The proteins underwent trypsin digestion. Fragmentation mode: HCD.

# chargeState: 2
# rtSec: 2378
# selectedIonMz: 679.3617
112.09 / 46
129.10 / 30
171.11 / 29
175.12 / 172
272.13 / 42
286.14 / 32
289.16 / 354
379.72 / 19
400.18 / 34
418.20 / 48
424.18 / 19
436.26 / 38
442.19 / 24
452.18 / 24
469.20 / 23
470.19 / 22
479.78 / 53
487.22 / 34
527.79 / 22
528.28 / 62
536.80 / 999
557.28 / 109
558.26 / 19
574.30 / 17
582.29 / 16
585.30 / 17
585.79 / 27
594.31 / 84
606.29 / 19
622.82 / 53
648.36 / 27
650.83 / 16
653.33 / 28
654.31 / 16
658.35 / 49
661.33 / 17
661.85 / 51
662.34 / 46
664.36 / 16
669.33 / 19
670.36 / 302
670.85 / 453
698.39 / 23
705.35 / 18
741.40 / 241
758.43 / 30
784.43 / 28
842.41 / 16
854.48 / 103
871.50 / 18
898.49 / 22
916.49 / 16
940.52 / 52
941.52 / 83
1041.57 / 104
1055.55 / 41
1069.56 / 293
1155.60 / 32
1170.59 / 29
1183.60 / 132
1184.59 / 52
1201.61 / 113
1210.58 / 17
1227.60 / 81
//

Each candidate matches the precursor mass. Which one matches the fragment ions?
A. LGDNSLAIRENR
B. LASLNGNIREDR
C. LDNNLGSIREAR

The peptide is LGDNSLAIRENR (A). Matched b and y ion counts: 20 for A, 4 for B and 3 for C.

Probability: 0.99
Peaks accounted for:
| m/z | ion |
|---|---|
| 112.09 | Imm-R-NH3 |
| 171.11 | b2 |
| 175.12 | y1 |
| 272.13 | y2-NH3 |
| 286.14 | b3 |
| 289.16 | y2 |
| 379.72 | y6++ |
| 400.18 | b4 |
| 418.20 | y3 |
| 436.26 | y7++ |
| 469.20 | b5-H2O |
| 470.19 | b5-NH3 |
| 479.78 | y8++ |
| 487.22 | b5 |
| 527.79 | y9-H2O++ |
| 528.28 | y9-NH3++ |
| 536.80 | y9++ |
| 557.28 | y4-NH3 |
| 574.30 | y4 |
| 582.29 | b6-H2O |
| 585.30 | y10-H2O++ |
| 585.79 | y10-NH3++ |
| 594.31 | y10++ |
| 622.82 | y11++ |
| 653.33 | b7-H2O |
| 654.31 | b7-NH3 |
| 670.36 | p-H2O++ |
| 670.85 | p-NH3++ |
| 741.40 | y6-NH3 |
| 758.43 | y6 |
| 784.43 | b8 |
| 854.48 | y7-NH3 |
| 871.50 | y7 |
| 940.52 | b9 |
| 941.52 | y8-NH3 |
| 1041.57 | a10 |
| 1055.55 | y9-NH3 |
| 1069.56 | b10 |
| 1170.59 | y10-NH3 |
| 1183.60 | b11 |
| 1227.60 | y11-NH3 |